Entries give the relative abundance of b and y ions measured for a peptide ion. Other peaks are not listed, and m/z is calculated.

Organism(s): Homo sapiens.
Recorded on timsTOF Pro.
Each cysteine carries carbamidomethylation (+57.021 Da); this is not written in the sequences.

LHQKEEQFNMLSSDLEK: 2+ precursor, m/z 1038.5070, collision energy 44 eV
251.150 ... 29 (b2)
276.155 ... 69 (y2)
379.209 ... 53 (b3)
389.239 ... 58 (y3)
504.266 ... 13 (y4)
507.304 ... 53 (b4)
636.346 ... 56 (b5)
678.330 ... 79 (y6)
765.389 ... 49 (b6)
791.415 ... 86 (y7)
893.448 ... 48 (b7)
922.455 ... 13 (y8)
1036.498 ... 30 (y9)
1040.516 ... 100 (b8)
1311.625 ... 13 (y11)
1440.667 ... 61 (y12)
1687.774 ... 13 (b14)

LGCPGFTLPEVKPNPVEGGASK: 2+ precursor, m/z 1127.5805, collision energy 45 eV
419.225 ... 38 (y5)
485.218 ... 32 (b5)
548.267 ... 94 (y6)
632.286 ... 43 (b6)
733.334 ... 34 (b7)
744.389 ... 38 (y8)
846.418 ... 100 (b8)
955.484 ... 37 (y10)
1171.582 ... 32 (b11)
1182.648 ... 32 (y12)

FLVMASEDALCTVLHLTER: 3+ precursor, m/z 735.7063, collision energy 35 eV
261.160 ... 32 (b2)
304.162 ... 23 (y2)
360.228 ... 80 (b3)
405.209 ... 54 (y3)
434.256 ... 38 (y7++)
484.780 ... 36 (y8++)
491.269 ... 39 (b4)
518.293 ... 100 (y4)
562.306 ... 39 (b5)
564.795 ... 6 (y9++)
621.337 ... 20 (y10++)
649.338 ... 6 (b6)
655.352 ... 69 (y5)
656.856 ... 26 (y11++)
714.369 ... 28 (y12++)
768.436 ... 29 (y6)
778.380 ... 22 (b7)
778.891 ... 12 (y13++)
822.406 ... 36 (y14++)
857.925 ... 46 (y15++)
867.505 ... 42 (y7)
923.445 ... 96 (y16++)
968.552 ... 32 (y8)
972.979 ... 40 (y17++)
1029.522 ... 32 (y18++)
1128.583 ... 34 (y9)
1241.667 ... 14 (y10)

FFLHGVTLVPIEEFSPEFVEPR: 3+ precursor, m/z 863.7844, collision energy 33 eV
272.172 ... 54 (y2)
401.214 ... 41 (y3)
437.227 ... 61 (y7++)
458.258 ... 7 (b8++)
480.743 ... 49 (y8++)
500.283 ... 44 (y4)
507.792 ... 37 (b9++)
545.287 ... 29 (b4)
554.277 ... 34 (y9++)
556.319 ... 43 (b10++)
602.309 ... 24 (b5)
618.798 ... 42 (y10++)
647.351 ... 40 (y5)
677.382 ... 40 (b12++)
683.320 ... 33 (y11++)
701.377 ... 13 (b6)
741.903 ... 36 (b13++)
776.394 ... 29 (y6)
788.388 ... 41 (y13++)
802.425 ... 27 (b7)
815.437 ... 39 (b14++)
858.953 ... 47 (b15++)
873.446 ... 45 (y7)
894.464 ... 29 (y15++)
915.509 ... 33 (b8)
960.479 ... 46 (y8)
1014.577 ... 100 (b9)
1045.535 ... 43 (b18++)
1095.069 ... 23 (b19++)
1107.547 ... 16 (y9)
1159.591 ... 27 (b20++)
1224.714 ... 6 (b11)
1236.589 ... 7 (y10)
1353.757 ... 7 (b12)
1365.632 ... 37 (y11)
1482.799 ... 29 (b13)
1629.868 ... 13 (b14)